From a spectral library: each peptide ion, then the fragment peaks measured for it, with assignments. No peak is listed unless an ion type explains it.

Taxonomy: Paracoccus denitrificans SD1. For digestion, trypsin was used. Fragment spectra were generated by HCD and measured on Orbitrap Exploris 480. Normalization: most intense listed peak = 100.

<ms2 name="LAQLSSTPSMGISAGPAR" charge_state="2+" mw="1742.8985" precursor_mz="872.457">
<mass_to_charge>1431.724 1318.643 1300.628 1231.610 1144.577 1043.530 1025.519 946.473 859.446 771.892 771.391 728.404 701.380 683.370 671.384 582.326 558.299 522.269 513.305 496.281 495.292 471.266 426.271 400.226 398.276 383.202 343.208 329.181 313.187 311.172 285.193 242.150 214.155 201.122 200.103 185.128 175.119 157.133</mass_to_charge>
<y>15 41 3 31 17 100 2 5 4 4 3 11 2 5 2 2 13 2 6 2 3 4 9 10 4 2 3 4 48 2 3 6 7 3 7 9 4 5</y>
<annotation>"y15" "y14" "y14-H2O" "y13" "y12" "y11" "y11-H2O" "y10" "y9" "y16-H2O^2 isotope" "y16-H2O^2" "y8" "b7" "b7-H2O" "y7" "b6-H2O" "y6" "y11^2" "b5" "b5-NH3" "b5-H2O" "y5" "b4" "y4" "a4" "y4-NH3" "y3" "int QLS" "b3" "int QLS-H2O" "a3" "int QL" "int QL-CO" "int LS" "int AQ" "b2" "y1" "a2"</annotation>
</ms2>
Reliability: firm

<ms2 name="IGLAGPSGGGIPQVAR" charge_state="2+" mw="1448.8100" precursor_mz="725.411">
<mass_to_charge>1166.630 1095.590 1038.569 941.520 880.482 854.484 797.462 767.399 740.440 716.400 683.420 640.359 583.817 570.336 548.300 519.788 469.240 355.235 345.224 327.239 299.171 284.197 246.156 242.150 185.128 185.092 175.119 171.113 155.081 101.071</mass_to_charge>
<y>25 100 94 29 6 46 24 5 16 6 8 5 9 97 36 51 7 9 6 11 27 42 11 19 6 6 17 23 8 7</y>
<annotation>"y13" "y12" "y11" "y10" "b11" "y9" "y8" "b10" "y7" "p-H2O^2" "y6" "y14^2" "y13^2" "y5" "y12^2" "y11^2" "int PSGGGI" "b4" "y3" "a4" "int QVA" "b3" "y2" "int GLA" "int LA" "int PS" "y1" "b2" "int GP" "imm(Q)"</annotation>
</ms2>
Reliability: firm

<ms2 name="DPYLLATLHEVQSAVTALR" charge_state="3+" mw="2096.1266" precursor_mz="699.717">
<mass_to_charge>1210.656 1073.594 944.551 943.036 934.517 862.001 861.503 852.487 845.478 804.956 795.952 748.416 717.426 712.897 694.036 673.353 662.371 630.391 605.831 602.316 577.292 559.359 489.235 461.238 460.288 423.236 380.192 376.150 374.209 358.138 286.177 277.155 268.166 267.108 261.123 249.159 233.128 213.087 201.123 185.092 175.119</mass_to_charge>
<y>30 55 58 30 7 59 50 6 48 89 14 60 44 23 5 6 13 7 58 20 7 24 44 16 25 5 6 100 6 18 7 13 8 6 18 19 15 50 6 53 20</y>
<annotation>"y11" "y10" "y9" "y17^2" "y17-NH3^2" "y16^2 isotope" "y16^2" "y16-H2O^2" "y8" "y15^2" "y15-H2O^2" "y14^2" "y7" "y13^2" "p-NH3^3" "b6" "y12^2" "y6" "y11^2" "b5" "b10^2" "y5" "b4" "a4" "y4" "int ATLH" "int LHE" "b3" "int PYL" "b3-H2O" "int LAT" "int YL" "int LAT-H2O" "int HE" "int PY" "int YL-CO" "int PY-CO" "b2" "int VT" "a2" "y1"</annotation>
</ms2>
Reliability: firm

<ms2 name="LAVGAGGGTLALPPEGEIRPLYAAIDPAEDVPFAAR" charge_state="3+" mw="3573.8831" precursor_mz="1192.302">
<mass_to_charge>1815.937 1646.869 1646.369 1617.862 1582.838 1582.346 1553.826 1525.317 1496.801 1446.265 1390.239 1389.730 1354.213 1297.676 1289.168 1288.667 1249.156 1187.588 1136.082 1072.542 1043.066 981.573 963.556 868.488 850.481 797.451 779.439 775.413 684.368 666.357 660.382 583.322 561.313 412.257 384.261 299.172</mass_to_charge>
<y>2 7 3 2 18 7 5 5 4 8 25 13 19 100 5 3 4 4 4 45 3 8 8 11 10 7 8 3 7 9 15 2 4 2 3 3</y>
<annotation>"y17" "y33^2 isotope" "y33^2" "y32^2" "y31^2 isotope" "y31^2" "y30^2" "y29^2" "y28^2" "y27^2" "y26^2 isotope" "y26^2" "y25^2" "y24^2" "y24-NH3^2" "y24-H2O^2" "y23^2" "y11" "y21^2" "y10" "y19^2" "b12" "b12-H2O" "b11" "b11-H2O" "b10" "b10-H2O" "y7" "b9" "b9-H2O" "y6" "b8" "y5" "b5" "a5" "int AVGA"</annotation>
</ms2>
Reliability: firm

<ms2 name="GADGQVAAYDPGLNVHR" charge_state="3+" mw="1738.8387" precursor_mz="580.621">
<mass_to_charge>1212.606 1141.565 1070.529 907.476 890.454 792.447 775.418 695.394 670.315 638.374 606.809 571.293 535.773 528.241 525.290 454.244 429.173 421.171 412.143 396.727 350.134 312.178 301.114 283.104 279.097 244.092 242.150 235.107 228.134 207.112 186.087 175.120 173.055 171.113 155.081 143.118 143.081 136.076 129.066</mass_to_charge>
<y>5 7 10 17 6 100 4 17 27 7 7 6 4 5 18 9 4 9 6 74 9 9 21 5 16 13 9 5 4 7 12 19 5 14 9 10 5 42 21</y>
<annotation>"y11" "y10" "y9" "y8" "y8-NH3" "y7" "y7-NH3" "y6" "b8" "y5" "y11^2" "y10^2" "y9^2" "b6" "y4" "y8^2" "b5" "int AAYD" "b5-NH3" "y7^2" "int AYD" "y2" "b4" "b4-H2O" "int YD" "b3" "int VAA" "int AY" "int QV" "int AY-CO" "int GQ" "y1" "int DG" "int VA" "int PG" "int VA-CO" "int AA" "imm(Y)" "b2"</annotation>
</ms2>
Reliability: firm